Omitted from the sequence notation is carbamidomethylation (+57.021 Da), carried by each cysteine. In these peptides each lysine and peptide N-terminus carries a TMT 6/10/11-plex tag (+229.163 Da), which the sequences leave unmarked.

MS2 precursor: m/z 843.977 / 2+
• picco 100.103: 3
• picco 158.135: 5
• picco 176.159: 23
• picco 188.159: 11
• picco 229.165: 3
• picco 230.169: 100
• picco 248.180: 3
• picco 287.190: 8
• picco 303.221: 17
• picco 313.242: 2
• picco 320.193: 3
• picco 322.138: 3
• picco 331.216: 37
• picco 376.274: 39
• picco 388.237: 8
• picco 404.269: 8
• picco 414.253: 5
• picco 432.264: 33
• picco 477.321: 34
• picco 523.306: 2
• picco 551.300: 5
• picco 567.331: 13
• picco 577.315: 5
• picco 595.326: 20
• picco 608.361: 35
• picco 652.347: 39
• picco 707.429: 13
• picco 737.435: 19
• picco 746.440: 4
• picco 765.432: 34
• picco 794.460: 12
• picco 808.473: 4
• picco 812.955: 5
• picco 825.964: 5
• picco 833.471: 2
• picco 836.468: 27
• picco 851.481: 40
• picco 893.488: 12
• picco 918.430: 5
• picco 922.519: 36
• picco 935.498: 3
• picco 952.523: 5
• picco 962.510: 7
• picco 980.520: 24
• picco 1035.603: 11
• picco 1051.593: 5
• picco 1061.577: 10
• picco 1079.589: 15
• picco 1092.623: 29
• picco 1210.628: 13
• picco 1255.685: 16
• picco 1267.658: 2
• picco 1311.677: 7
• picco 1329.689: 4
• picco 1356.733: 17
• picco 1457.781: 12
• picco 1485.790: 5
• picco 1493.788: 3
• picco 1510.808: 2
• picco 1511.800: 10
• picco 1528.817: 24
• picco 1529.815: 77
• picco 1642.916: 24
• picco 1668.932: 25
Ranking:
1. TTYGLAGSVMTK, 99%
Elemental formula: C69[13C]8H129N15[15N]2O22S
Theoretical neutral mass: 1685.9428 Da
Share of listed intensity explained: 72%
Source protein: Aldehyde dehydrogenase domain-containing protein (NEMVEDRAFT_v1g179476, A7RLS5)
Assigned peaks:
230.169: cleaved tag
303.221: a1
322.138: int. TYG
331.216: b1
376.274: y1
404.269: a2
414.253: b2-H2O
432.264: b2
477.321: y2
567.331: a3
577.315: b3-H2O
595.326: b3
608.361: y3
652.347: b4
707.429: y4
737.435: a5
765.432: b5
794.460: y5
808.473: a6
833.471: y6-H2O
836.468: b6
851.481: y6
893.488: b7
922.519: y7
952.523: a8
962.510: b8-H2O
980.520: b8
1035.603: y8
1051.593: a9
1061.577: b9-H2O
1079.589: b9
1092.623: y9
1210.628: b10
1255.685: y10
1311.677: b11
1356.733: y11

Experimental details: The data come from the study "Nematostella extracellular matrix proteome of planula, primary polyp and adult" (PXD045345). Source species: Nematostella vectensis. Protease for the digest: trypsin. The experiment used Q Exactive as its mass spectrometer.